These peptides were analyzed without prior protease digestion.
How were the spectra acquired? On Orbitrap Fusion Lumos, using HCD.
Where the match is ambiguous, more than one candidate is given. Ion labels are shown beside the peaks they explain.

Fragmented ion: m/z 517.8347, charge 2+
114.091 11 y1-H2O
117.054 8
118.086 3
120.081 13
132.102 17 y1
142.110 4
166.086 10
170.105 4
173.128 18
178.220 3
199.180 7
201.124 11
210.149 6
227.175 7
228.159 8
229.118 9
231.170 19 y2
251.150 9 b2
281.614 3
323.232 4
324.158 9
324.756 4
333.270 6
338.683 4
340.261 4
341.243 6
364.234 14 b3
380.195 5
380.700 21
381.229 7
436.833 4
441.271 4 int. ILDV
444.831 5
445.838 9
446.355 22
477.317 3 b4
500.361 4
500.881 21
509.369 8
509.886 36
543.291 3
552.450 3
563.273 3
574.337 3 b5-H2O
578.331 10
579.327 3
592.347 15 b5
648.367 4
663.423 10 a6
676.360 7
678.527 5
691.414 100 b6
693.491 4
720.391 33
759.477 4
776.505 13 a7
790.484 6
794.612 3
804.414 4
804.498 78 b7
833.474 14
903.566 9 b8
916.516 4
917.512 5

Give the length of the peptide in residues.
Its length is 9 residues.

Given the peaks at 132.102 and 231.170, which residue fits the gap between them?
The observed gap, 99.068, agrees with the residue mass of valine (V), 99.068.

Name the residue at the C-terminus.
Residue: leucine or isoleucine (L/I).

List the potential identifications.
* IHILDVLVL - very high